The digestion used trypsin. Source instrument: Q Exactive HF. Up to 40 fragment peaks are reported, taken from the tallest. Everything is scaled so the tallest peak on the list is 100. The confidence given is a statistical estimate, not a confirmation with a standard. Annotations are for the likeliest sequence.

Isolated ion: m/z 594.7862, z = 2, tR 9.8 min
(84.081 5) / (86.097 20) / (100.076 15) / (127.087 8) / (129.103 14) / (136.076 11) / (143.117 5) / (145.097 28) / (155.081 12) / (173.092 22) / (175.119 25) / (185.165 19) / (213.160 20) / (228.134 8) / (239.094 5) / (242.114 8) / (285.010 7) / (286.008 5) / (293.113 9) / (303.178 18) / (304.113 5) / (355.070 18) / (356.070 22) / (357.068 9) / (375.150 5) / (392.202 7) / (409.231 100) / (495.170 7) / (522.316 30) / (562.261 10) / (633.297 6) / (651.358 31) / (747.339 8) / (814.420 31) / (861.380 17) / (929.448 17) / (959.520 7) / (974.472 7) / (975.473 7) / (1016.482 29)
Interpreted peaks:
- 175.12: y1 +R
- 409.23: y3 +PH
- 522.32: y4 +I
- 651.36: y5 +E
- 814.42: y6 +Y
- 929.45: y7 +D
- 1016.48: y8 +S
- 173.09: b2 +AT
- 375.15: b4 +SD
- 392.20: y3-NH3
- 155.08: b2-H2O
- 242.11: b3-H2O
- 145.10: a2
- 293.11: internal-YE
- 304.11: internal-TSD
- 495.17: internal-SDYE
- 86.10: imm(L/I)
- 136.08: imm(Y)
Call: ATSDYEIPHR [confident, 99%]
Chemical formula: C51H77N15O18 | Share of listed intensity explained: 62% | Precursor neutral mass: 1187.558 Da | Order taken from the database: A1-T2, P8-H9